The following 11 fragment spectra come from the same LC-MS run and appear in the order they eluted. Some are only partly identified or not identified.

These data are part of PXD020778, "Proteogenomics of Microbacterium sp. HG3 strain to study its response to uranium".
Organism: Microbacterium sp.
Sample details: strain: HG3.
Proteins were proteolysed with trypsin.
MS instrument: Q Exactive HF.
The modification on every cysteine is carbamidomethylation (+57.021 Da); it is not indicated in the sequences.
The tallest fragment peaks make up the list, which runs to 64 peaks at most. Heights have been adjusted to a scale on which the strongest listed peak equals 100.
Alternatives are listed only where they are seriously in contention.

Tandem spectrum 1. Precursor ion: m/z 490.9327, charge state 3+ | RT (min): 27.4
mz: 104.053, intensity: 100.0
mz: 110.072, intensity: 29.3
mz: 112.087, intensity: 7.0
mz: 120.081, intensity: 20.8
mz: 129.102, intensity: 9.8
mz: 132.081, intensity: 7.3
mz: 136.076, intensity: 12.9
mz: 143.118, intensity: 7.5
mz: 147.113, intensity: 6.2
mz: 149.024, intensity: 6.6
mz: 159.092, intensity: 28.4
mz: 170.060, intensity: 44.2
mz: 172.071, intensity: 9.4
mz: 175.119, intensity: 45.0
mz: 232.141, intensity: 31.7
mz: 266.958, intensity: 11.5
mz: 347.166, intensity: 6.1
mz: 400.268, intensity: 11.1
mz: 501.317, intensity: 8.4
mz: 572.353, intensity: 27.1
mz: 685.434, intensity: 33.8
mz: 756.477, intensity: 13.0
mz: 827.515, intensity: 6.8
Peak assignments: {"175.119": "y1+ +R", "400.268": "y3+ +PK", "501.317": "y4+ +T", "572.353": "y5+ +A", "685.434": "y6+ +L", "756.477": "y7+ +A", "827.515": "y8+ +A", "172.071": "internal GN", "104.053": "imm(M)", "112.087": "imm(R-NH3)"}
Proposed peptide: GGMGGLGNAALATPKR
Conf.: 90%

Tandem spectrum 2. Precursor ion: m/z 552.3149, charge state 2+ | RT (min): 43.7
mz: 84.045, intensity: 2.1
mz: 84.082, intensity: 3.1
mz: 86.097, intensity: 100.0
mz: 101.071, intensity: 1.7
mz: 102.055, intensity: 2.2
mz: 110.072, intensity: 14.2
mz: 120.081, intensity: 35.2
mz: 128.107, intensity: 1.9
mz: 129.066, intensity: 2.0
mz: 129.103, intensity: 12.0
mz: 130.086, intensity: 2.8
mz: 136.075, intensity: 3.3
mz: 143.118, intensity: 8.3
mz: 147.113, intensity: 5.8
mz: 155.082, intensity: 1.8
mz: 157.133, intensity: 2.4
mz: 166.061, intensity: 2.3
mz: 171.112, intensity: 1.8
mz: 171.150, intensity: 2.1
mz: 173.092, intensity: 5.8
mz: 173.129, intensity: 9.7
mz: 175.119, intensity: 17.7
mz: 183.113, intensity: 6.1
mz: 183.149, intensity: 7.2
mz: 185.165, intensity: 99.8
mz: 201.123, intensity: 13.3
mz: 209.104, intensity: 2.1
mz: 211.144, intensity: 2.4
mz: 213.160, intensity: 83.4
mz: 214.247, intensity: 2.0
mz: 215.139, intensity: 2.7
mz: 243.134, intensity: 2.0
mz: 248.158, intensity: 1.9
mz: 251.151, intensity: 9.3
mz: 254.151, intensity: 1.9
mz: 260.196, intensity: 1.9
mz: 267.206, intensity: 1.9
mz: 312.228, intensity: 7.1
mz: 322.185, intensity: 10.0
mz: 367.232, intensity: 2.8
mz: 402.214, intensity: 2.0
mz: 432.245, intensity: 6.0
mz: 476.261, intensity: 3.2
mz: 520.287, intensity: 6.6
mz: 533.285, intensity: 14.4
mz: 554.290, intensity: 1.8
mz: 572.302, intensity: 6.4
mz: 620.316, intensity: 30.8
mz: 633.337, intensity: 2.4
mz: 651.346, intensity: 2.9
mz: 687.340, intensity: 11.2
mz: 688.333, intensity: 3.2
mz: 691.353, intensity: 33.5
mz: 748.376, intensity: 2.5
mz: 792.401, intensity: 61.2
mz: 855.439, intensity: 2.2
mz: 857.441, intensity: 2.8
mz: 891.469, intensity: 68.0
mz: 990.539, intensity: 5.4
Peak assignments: {"175.119": "y1+ +R", "322.185": "y2+ +F", "476.261": "y4+ +GP", "533.285": "y5+ +G", "620.316": "y6+ +S", "691.353": "y7+ +A", "792.401": "y8+ +T", "891.469": "y9+ +V", "990.539": "y10+ +V", "213.160": "b2+ +LV", "312.228": "b3+ +V", "402.214": "y3-NH3+", "185.165": "a2+", "155.082": "internal GP", "173.092": "internal TA", "173.129": "internal VT-CO", "183.113": "internal VT-H2O", "201.123": "internal VT", "86.097": "imm(L/I)", "120.081": "imm(F)"}
Proposed peptide: LVVTASGGPFR
Conf.: 99%

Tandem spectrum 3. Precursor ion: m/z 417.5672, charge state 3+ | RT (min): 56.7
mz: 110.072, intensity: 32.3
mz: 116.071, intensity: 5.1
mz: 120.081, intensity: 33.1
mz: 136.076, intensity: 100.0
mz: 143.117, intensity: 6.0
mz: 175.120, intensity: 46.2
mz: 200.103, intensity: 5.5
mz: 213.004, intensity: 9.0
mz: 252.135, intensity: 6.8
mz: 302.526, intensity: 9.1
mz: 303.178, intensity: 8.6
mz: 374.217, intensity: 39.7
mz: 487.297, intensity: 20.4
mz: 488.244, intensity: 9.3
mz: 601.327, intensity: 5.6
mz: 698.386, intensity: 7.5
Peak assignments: {"175.120": "y1+ +R", "303.178": "y2+ +Q", "374.217": "y3+ +A", "487.297": "y4+ +I", "601.327": "b6+", "200.103": "internal AQ", "120.081": "imm(F)", "136.076": "imm(Y)"}
Proposed peptide: IPATAFYIAQR
Conf.: 99%

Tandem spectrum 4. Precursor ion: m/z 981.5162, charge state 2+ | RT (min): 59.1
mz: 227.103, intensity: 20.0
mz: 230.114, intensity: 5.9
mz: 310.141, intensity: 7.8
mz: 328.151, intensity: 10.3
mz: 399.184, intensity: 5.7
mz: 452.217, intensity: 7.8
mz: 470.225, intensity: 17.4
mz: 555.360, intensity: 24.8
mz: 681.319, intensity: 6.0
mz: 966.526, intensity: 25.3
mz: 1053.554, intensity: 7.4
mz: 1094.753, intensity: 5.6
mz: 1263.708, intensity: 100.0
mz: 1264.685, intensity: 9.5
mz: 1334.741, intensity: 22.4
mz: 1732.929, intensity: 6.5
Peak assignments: {"555.360": "y5+", "966.526": "y10+", "1053.554": "y11+ +S", "1263.708": "y13+ +PL", "1334.741": "y14+ +A", "1732.929": "y18+", "230.114": "b2+ +TQ", "310.141": "b3-NH3+", "681.319": "b7-H2O+", "227.103": "internal PE", "328.151": "internal PET", "399.184": "internal PETA", "470.225": "internal PETAA"}
Proposed peptide: TQPETAAPLSPAGADLPAVR
Conf.: 90%

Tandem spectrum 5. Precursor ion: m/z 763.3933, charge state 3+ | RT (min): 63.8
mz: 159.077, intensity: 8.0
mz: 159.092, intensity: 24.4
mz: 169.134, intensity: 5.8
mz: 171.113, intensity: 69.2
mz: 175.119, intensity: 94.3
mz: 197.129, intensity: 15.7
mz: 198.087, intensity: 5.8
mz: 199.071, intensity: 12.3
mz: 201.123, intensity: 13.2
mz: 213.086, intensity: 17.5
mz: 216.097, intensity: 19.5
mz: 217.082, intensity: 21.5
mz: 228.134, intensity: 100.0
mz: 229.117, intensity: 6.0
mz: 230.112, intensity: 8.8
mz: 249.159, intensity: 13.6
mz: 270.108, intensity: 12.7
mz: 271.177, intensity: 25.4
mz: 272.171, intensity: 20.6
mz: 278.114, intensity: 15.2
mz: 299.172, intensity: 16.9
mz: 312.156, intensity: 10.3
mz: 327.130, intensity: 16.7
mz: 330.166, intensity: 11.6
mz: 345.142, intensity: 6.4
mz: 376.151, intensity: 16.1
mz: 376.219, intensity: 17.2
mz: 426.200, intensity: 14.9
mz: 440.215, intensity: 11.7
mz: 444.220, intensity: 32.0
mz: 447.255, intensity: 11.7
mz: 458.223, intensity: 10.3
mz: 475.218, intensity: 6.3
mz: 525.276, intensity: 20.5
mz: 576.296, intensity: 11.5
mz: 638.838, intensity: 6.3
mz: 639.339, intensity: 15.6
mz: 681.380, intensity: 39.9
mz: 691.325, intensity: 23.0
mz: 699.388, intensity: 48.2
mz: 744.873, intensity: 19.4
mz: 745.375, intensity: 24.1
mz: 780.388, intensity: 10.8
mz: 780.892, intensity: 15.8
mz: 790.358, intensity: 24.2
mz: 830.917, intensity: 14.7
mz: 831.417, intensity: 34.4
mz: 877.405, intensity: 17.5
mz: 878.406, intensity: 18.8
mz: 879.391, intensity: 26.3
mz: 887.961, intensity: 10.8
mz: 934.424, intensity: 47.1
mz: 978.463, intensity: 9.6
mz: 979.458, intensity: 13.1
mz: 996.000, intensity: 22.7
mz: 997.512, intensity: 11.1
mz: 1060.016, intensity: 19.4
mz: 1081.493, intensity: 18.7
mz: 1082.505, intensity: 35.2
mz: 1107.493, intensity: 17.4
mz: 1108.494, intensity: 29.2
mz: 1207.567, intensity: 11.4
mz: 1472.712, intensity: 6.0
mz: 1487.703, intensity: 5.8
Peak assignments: {"175.119": "y1+ +R", "444.220": "y4+ +PGD", "699.388": "y6+ +VR", "638.838": "y11++", "744.873": "y13++ +PD", "780.388": "y14++ +A", "830.917": "y15++ +T", "171.113": "b2+ +AV", "228.134": "b3+ +G", "299.172": "b4+ +A", "681.380": "y6-H2O+", "997.512": "y9-NH3+", "271.177": "a4+", "198.087": "internal GAS-H2O", "216.097": "internal GAS", "270.108": "internal PGD", "312.156": "internal SEL-H2O", "330.166": "internal SEL", "345.142": "internal GASE", "376.151": "internal PDY", "475.218": "internal PDYV", "745.375": "y13++ iso1", "780.892": "y14++ iso1"}
Proposed peptide: AVGASELTAPDYVSIDVRPGDR
Conf.: 90%
Probably co-isolated: YNEDKSAAVEVFGWDEATQK (3+), giving b2+ 278.114, y3+ 376.219, y4+ 447.255, y5+ 576.296, y6+ 691.325, y7+ 877.405, y8+ 934.424, y9+ 1081.493, b10+ 1107.493

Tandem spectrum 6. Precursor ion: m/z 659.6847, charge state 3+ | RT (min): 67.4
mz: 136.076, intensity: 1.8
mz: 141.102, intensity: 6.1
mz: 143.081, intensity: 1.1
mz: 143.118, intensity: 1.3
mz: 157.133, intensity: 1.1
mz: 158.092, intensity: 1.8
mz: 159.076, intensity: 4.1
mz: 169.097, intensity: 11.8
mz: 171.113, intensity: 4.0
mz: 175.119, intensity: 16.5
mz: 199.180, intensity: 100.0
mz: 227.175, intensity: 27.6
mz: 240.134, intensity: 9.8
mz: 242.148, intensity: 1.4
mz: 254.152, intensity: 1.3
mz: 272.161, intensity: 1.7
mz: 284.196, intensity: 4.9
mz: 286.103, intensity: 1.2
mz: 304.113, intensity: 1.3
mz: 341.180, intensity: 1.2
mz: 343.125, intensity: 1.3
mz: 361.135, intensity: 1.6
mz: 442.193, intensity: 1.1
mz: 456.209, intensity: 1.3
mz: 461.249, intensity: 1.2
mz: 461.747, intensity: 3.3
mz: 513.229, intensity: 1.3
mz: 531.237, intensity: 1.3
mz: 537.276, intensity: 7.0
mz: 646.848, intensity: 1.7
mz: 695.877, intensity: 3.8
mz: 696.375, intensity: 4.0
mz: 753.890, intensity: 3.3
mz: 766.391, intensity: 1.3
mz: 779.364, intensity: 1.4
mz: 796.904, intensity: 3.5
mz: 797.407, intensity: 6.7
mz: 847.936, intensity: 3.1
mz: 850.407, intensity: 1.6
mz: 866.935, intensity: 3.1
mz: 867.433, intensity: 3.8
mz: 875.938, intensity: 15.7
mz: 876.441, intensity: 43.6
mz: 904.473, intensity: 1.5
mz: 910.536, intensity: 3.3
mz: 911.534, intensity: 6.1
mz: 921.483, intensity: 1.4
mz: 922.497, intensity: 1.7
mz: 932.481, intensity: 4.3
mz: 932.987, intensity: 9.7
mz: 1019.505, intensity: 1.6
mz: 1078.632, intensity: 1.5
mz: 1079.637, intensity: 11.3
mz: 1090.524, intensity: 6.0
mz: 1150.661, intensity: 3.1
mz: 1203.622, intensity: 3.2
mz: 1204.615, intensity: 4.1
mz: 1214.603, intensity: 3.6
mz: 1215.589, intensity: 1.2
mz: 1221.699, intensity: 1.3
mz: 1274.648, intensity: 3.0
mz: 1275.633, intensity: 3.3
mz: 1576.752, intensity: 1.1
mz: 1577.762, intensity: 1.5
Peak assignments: {"175.119": "y1+ +R", "537.276": "y4+ +QYA", "921.483": "y7+ +RVE", "461.249": "y7++", "695.877": "y12++", "796.904": "y14++ +SD", "875.938": "y16++ +GT", "932.481": "y17++ +L", "227.175": "b2+ +IL", "284.196": "b3+ +G", "158.092": "y1-NH3+", "1090.524": "y9-NH3+", "1203.622": "y10-NH3+", "1274.648": "y11-NH3+", "866.935": "y16-H2O++", "867.433": "y16-NH3++", "199.180": "a2+", "143.118": "internal LG-CO", "159.076": "internal GT", "171.113": "internal LG", "254.152": "internal LGT-H2O", "272.161": "internal LGT", "286.103": "internal TSD-H2O", "304.113": "internal TSD", "361.135": "internal GTSD", "136.076": "imm(Y)", "696.375": "y12++ iso1", "1204.615": "y10-NH3+ iso1"}
Proposed peptide: ILGTSDVALADRVEQYAR
Conf.: 90%

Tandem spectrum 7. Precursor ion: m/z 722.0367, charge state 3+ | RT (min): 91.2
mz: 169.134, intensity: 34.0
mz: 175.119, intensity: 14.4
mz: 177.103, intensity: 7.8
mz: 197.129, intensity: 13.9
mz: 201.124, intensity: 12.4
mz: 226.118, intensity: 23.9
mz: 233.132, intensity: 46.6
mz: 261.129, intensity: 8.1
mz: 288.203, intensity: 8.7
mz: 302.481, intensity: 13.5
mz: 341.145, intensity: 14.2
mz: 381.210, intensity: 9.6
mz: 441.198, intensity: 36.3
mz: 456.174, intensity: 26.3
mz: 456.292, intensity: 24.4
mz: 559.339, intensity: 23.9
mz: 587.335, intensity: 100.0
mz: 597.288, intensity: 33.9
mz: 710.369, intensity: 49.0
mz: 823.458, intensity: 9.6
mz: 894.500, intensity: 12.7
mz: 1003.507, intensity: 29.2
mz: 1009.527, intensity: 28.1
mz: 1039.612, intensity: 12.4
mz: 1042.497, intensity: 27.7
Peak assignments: {"381.210": "y3+ +YAK", "597.288": "y5+ +SE", "710.369": "y6+ +I", "823.458": "y7+ +I", "894.500": "y8+ +A", "1009.527": "y9+ +D", "456.292": "b4+", "587.335": "b5+ +M", "1042.497": "b9+", "201.124": "y2-NH3+", "559.339": "a5+", "226.118": "internal PQ", "341.145": "internal PQD", "456.174": "internal PQDD"}
Proposed peptide: TRVVMPQDDLDAIISEYAK
Conf.: 99%

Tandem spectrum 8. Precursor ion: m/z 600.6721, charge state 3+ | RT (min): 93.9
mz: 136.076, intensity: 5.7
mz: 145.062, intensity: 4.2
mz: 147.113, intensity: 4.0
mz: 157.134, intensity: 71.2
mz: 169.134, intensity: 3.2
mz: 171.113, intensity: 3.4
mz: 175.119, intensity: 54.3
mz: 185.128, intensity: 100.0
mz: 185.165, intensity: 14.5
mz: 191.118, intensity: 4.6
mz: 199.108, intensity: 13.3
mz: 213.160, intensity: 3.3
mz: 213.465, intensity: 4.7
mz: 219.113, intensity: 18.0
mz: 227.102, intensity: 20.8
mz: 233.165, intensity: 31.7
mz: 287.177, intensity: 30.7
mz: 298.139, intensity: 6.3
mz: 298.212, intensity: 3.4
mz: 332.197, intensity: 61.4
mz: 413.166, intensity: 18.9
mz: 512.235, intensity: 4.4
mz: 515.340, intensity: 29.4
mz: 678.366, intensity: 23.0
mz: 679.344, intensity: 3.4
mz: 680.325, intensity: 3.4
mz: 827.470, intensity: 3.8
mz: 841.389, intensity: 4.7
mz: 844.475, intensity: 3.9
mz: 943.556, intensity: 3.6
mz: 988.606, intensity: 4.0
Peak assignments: {"175.119": "y1+ +R", "515.340": "y4+ +ALR", "678.366": "y12++", "185.128": "b2+ +IA", "332.197": "b3+ +F", "827.470": "y7-NH3+", "157.134": "a2+", "185.165": "internal VL-CO", "191.118": "internal AF-CO", "199.108": "internal PE-CO", "213.160": "internal VL", "219.113": "internal AF", "227.102": "internal PE", "298.139": "internal PEA", "413.166": "internal PEAD", "512.235": "internal PEADV"}
Proposed peptide: IAFLPEADVLTDALRR
Conf.: 90%

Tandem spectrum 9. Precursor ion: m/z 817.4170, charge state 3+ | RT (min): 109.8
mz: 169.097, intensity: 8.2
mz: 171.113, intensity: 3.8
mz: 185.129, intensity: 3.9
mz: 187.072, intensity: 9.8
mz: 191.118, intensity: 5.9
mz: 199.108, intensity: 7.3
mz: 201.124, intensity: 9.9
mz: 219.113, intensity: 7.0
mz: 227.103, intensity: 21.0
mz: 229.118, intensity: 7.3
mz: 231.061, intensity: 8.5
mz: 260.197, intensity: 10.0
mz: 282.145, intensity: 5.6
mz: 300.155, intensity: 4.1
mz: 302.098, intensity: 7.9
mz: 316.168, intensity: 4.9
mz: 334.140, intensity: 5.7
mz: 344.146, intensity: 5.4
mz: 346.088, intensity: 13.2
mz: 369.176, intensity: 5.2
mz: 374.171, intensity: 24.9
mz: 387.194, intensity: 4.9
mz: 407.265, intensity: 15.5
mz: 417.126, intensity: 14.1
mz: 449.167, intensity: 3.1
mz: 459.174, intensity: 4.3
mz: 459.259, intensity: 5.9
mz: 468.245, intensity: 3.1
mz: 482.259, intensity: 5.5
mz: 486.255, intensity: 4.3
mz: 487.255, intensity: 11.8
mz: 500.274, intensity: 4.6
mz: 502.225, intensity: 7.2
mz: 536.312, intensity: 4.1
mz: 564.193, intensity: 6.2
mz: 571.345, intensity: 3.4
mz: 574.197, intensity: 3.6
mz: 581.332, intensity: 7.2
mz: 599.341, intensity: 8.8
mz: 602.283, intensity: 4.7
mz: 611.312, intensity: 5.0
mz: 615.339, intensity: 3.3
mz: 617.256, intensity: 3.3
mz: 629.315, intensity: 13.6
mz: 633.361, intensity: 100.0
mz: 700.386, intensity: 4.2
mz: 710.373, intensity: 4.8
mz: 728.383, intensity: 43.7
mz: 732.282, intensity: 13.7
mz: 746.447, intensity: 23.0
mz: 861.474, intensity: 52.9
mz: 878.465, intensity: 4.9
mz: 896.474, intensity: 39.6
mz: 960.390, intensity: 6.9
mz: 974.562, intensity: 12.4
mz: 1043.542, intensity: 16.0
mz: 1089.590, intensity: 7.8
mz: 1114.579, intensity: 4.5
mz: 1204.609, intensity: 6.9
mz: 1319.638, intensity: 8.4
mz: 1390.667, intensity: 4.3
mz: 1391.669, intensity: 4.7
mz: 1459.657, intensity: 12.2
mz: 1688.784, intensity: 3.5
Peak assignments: {"629.315": "y5+", "611.312": "b5+", "710.373": "b6+ +V"}
Proposed peptide: RPDELVAYLEAHIEQGPELDR
Conf.: 60%
Other candidates: LGDITTVHSWIFNGTAQRYGGR via the M+1 peak, 5%
More than one sequence is compatible with the scan.

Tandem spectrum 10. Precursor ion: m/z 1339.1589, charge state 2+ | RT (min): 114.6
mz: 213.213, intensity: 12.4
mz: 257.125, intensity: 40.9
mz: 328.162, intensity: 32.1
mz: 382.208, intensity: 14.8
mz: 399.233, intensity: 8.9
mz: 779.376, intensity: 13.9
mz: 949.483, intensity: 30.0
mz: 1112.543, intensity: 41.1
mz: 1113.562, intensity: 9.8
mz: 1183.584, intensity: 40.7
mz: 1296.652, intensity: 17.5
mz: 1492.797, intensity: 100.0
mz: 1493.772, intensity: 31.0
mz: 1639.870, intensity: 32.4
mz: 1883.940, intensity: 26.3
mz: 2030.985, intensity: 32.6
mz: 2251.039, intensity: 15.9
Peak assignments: {"779.376": "y7+", "949.483": "y9+ +GI", "1112.543": "y10+ +Y", "1183.584": "y11+ +A", "1296.652": "y12+ +L", "1492.797": "y14+ +PV", "1639.870": "y15+ +F", "1883.940": "y17+ +ED", "2030.985": "y18+ +F", "2251.039": "y20+ +GY", "257.125": "b3+ +AGQ", "328.162": "b4+ +A"}
Proposed peptide: AGQAVGYFEDFPVLAYGIQQGSGFR
Conf.: 99%

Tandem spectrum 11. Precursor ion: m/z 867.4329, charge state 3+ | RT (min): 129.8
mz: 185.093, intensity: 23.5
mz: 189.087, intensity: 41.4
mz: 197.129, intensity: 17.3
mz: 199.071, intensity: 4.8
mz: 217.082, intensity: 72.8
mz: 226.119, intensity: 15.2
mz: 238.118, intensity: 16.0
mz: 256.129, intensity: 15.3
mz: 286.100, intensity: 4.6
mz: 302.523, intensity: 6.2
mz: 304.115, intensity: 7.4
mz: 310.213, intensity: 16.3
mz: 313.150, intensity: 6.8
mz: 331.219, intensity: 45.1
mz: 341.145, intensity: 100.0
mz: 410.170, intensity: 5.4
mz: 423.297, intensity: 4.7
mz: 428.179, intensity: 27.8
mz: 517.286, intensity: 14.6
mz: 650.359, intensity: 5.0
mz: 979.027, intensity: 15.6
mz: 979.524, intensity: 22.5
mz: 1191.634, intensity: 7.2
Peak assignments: {"331.219": "y2+ +RR", "517.286": "y4+ +AD", "979.027": "y17++", "217.082": "b2+ +SE", "304.115": "b3+ +S", "199.071": "b2-H2O+", "189.087": "a2+", "185.093": "internal SP", "197.129": "internal PV", "226.119": "internal PAG", "238.118": "internal SPA-H2O", "256.129": "internal SPA", "310.213": "internal PVL", "313.150": "internal SPAG", "341.145": "internal PAGD", "423.297": "internal PVLI", "979.524": "y17++ iso1"}
Proposed peptide: SESPAGDPVLILDDVFAELDADRR
Conf.: 90%